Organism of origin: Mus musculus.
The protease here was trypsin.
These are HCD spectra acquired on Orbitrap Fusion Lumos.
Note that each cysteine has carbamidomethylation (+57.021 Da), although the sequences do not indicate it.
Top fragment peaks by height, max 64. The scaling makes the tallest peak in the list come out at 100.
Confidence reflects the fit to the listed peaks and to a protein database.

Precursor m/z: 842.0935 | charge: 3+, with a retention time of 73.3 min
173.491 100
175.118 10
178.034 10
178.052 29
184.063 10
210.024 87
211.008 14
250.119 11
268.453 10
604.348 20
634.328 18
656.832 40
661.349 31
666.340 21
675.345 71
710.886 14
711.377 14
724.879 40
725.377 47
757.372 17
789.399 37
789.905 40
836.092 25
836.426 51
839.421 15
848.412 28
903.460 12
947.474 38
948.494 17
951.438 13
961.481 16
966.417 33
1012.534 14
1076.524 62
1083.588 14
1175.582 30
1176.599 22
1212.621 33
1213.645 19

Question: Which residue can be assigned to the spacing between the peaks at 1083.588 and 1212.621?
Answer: Between the peaks lies a gap of 129.033, matching glutamate (E), for which the residue mass is 129.043.

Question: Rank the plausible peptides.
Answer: EKLRQDLEAEHVEVEDTTLNR, probability 0.99

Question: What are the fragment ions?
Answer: 175.118 = y1, 604.348 = y5, 848.412 = y7, 947.474 = y8, 1076.524 = y9, 1175.582 = y10, 656.832 = y11^2+, 1012.534 = b8, 1083.588 = b9, 1212.621 = b10, 675.345 = b11^2+, 724.879 = b12^2+, 789.399 = b13^2+, 903.460 = b15^2+, 666.340 = b11-H2O^2+, 836.092 = precursor-H2O^3+, 836.426 = precursor-NH3^3+, 725.377 = b12^2+ isotope, 789.905 = b13^2+ isotope

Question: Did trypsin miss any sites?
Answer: Cleavage did not occur after K2 and R4; the total is 2.

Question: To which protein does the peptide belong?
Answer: BolA-like protein 2 (Bola2, Q8BGS2), residues 10 to 30.

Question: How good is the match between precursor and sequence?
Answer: m/z calculated: 842.0928. Resulting error: +0.9 ppm.